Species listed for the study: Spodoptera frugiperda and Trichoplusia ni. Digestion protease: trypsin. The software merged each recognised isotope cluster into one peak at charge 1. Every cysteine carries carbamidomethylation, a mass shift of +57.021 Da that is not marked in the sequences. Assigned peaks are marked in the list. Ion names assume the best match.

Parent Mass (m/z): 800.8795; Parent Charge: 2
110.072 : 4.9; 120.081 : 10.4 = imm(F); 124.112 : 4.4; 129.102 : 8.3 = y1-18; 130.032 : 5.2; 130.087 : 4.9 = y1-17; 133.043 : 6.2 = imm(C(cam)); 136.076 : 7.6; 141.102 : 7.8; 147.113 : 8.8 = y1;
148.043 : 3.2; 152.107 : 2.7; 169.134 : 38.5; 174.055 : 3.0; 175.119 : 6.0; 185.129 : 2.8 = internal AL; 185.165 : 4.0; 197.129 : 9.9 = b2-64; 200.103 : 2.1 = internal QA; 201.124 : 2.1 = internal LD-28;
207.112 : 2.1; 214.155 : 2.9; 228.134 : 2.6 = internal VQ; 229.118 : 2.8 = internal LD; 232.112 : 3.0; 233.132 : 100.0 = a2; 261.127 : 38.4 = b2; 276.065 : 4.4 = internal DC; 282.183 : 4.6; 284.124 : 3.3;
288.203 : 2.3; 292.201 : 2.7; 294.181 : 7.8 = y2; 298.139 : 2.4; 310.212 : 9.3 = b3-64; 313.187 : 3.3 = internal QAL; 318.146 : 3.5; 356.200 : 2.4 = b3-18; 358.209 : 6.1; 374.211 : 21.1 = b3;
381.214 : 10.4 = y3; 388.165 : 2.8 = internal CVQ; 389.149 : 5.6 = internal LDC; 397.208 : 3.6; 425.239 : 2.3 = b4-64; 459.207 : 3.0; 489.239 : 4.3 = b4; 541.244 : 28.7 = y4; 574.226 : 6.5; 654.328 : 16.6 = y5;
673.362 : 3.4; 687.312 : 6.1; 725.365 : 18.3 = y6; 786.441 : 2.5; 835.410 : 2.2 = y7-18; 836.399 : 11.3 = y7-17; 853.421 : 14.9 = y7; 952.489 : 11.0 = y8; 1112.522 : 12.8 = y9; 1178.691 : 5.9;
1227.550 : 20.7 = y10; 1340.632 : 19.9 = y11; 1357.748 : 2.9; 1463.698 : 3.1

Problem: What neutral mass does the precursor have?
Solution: Neutral mass = 2 × (m/z − 1.00728) = 1599.744 Da.

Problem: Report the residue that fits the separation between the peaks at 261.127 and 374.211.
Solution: The gap is 113.084, which matches leucine or isoleucine (L/I), residue mass 113.084.

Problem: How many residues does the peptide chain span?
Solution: Residues: 13.

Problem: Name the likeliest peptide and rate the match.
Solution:
* M(ox)ILDCVQALCSFK (confidence 0.99)

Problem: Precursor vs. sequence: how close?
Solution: -0.9 ppm, based on a calculated m/z of 800.8802.

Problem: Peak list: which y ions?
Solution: y1, y2, y3, y4, y5, y6, y7, y8, y9, y10 and y11.

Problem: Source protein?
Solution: LOW QUALITY PROTEIN: eIF-2-alpha kinase activator GCN1 (LOC118266886, A0A9R0EI93, Spodoptera frugiperda), residues 637 to 649 (other genes whose proteins hold it: 1).

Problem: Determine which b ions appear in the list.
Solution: b2, b3 and b4.